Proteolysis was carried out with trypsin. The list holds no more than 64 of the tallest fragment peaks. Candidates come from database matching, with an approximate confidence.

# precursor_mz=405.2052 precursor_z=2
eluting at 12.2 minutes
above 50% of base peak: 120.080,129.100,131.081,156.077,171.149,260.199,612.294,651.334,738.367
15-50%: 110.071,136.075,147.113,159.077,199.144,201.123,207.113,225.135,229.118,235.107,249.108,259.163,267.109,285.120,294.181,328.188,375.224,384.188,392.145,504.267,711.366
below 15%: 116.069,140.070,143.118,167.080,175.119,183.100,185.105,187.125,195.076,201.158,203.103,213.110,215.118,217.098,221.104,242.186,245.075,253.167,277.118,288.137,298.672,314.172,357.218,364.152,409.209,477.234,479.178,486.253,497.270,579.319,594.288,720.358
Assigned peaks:
m/z 120.08: imm(F)
m/z 131.08: a2
m/z 147.11: y1
m/z 159.08: b2
m/z 242.19: y2-H2O
m/z 260.20: y2
m/z 288.14: b3-H2O
m/z 357.22: y3-H2O
m/z 364.15: internal-SFE
m/z 375.22: y3
m/z 392.15: internal-FED
m/z 479.18: internal-SFED
m/z 486.25: y4-H2O
m/z 504.27: y4
m/z 651.33: y5
m/z 720.36: y6-H2O
m/z 738.37: y6
What it could be:
- ASFEDLK (confidence 0.99)
Modified residues: none; Elemental formula: C36H56N8O13; Monoisotopic mass: 808.3967 Da; Precursor mass error: -1.0 ppm; Explained intensity: 40%; Observed mass: 808.396 Da; Residues the ladder does not order: none